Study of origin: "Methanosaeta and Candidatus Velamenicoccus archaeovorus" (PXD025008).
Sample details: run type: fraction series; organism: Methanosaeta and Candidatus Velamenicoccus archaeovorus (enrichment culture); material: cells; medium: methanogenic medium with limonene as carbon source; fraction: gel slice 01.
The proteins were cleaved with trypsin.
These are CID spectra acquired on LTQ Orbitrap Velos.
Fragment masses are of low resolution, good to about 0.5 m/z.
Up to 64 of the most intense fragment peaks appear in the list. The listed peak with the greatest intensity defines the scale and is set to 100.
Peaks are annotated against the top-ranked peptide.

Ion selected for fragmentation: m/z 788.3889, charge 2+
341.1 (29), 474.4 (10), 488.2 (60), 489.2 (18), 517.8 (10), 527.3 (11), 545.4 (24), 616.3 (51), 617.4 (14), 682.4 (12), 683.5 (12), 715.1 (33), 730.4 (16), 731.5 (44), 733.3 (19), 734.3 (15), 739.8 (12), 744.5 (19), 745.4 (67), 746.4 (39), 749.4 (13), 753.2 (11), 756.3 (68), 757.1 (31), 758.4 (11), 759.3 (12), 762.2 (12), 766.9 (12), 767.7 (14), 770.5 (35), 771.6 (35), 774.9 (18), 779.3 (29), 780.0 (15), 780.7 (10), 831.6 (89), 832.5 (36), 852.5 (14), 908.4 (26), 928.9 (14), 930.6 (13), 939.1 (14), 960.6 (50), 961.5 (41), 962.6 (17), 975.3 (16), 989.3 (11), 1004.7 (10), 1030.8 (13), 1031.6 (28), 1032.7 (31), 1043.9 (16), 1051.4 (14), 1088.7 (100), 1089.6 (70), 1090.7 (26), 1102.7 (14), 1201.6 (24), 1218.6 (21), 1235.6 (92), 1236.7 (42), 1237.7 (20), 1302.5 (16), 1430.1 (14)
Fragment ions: 1088.7 y10, 1235.6 y11, 831.6 y7, 1089.6 y10 M+1, 745.4 b8, 488.2 b5, 616.3 b7, 960.6 y8, 1236.7 y11 M+1, 746.4 b8 M+1, 832.5 y7 M+1, 341.1 b4, 1031.6 y9, 545.4 b6, 1201.6 b12, 489.2 b5 M+1, 617.4 b7 M+1, 682.4 y13++, 527.3 b6-H2O, 474.4 y4
Top hit: DPGAFGAEPM[Oxidation]IVEVK, almost certain
Formula: C70H110N16O23S
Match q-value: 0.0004
Residues the ladder does not order: D1-P2, G3-A4, P9-I11, E13-K15